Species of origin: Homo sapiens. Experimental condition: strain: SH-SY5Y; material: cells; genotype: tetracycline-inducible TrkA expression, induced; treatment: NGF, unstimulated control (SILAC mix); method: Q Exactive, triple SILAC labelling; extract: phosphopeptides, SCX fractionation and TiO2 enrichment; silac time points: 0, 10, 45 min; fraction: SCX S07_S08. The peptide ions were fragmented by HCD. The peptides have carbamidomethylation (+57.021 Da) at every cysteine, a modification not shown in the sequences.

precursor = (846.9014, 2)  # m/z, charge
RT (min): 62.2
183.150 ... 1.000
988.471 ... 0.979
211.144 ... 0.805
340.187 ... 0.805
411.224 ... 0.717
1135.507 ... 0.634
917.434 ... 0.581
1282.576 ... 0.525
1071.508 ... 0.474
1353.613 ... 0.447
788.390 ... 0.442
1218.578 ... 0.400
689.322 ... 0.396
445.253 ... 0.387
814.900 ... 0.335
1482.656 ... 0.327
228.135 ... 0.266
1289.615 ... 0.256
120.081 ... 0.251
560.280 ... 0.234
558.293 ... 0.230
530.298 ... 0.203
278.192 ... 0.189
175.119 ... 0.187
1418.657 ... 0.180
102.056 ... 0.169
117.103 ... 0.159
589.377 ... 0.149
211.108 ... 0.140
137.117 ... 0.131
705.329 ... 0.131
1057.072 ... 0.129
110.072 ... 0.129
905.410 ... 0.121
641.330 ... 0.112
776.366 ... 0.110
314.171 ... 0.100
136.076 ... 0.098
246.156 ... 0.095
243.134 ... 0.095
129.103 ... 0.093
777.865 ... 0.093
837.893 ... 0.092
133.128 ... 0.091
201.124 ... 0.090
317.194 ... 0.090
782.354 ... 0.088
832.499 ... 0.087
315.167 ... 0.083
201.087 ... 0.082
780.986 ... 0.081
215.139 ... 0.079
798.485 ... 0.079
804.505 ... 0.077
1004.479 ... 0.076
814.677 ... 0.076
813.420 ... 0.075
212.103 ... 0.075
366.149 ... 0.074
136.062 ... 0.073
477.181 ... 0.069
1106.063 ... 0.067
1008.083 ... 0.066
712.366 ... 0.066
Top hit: PLEAFM[Oxidation]AEVEDQAAR, probability 99%
Modified residues: oxidation on M6
Chemical formula: C72H113N19O26S
Theoretical neutral mass: 1691.7825 Da
Precursor error: +3.4 ppm
Cleavages seen: 13 of 14
Source protein: ATP-dependent RNA helicase DDX42 (DDX42, Q86XP3)
Location: 115-129
Organism: Homo sapiens
Order not shown by the fragments: P1-L2
Fragment matches:
102.056,immonium E
120.081,immonium F
175.119,y1+
183.150,a2+
201.087,internal EA
211.144,b2+
215.139,internal LE-CO
243.134,internal LE
246.156,y2+
314.171,internal LEA
317.194,y3+
340.187,b3+
366.149,internal AFM[Oxidation]
411.224,b4+
445.253,y4+
530.298,a5+
558.293,b5+
560.280,y5+
641.330,b6-CH4SO+
689.322,y6+
705.329,b6+
712.366,b7-CH4SO+
776.366,b7+
788.390,y7+
814.900,p-CH4SO++
837.893,p-H2O++
905.410,b8+
917.434,y8+
988.471,y9+
1004.479,b9+
1071.508,y10-CH4SO+
1135.507,y10+
1218.578,y11-CH4SO+
1282.576,y11+
1289.615,y12-CH4SO+
1353.613,y12+
1418.657,y13-CH4SO+
1482.656,y13+